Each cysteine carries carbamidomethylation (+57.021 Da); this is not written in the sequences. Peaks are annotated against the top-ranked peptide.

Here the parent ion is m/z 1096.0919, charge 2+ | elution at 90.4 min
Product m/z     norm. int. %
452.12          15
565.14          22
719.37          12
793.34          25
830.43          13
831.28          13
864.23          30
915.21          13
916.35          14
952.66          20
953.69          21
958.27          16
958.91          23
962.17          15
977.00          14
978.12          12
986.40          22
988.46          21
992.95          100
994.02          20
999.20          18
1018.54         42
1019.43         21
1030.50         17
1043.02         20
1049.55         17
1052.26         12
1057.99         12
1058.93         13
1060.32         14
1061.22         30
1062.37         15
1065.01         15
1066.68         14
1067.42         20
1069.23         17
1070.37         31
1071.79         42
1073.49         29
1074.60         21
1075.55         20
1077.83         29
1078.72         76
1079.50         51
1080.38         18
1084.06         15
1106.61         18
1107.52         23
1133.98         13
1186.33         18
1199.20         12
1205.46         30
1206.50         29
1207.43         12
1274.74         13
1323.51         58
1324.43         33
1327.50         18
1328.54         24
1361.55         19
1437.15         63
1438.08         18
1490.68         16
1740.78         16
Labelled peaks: 452.12 = y3 +YNR; 565.14 = y4 +I; 793.34 = y6 +EV; 864.23 = y7 +A; 1106.61 = y9 +EI; 1205.46 = y10 +V; 1361.55 = y12 +GV; 830.43 = b8; 986.40 = b10 +GV; 1327.50 = b13 +VEI; 1067.42 = b11-H2O; 1206.50 = y10 iso1
Best candidate: LAQIFEGAGVVEIAEVIYNR - probable, 90%
Mods: none
Elemental formula: C100H159N25O30
Bonds covered: 7 of 19
Observed mass: 2190.169 Da
Residues the ladder does not order: L1-A8, G9-V10, E12-I13, E15-V16, Y18-R20

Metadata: Proteins were subjected to digestion with trypsin. Fragmentation | CID. The fragment scans are low resolution (about ±0.5 m/z).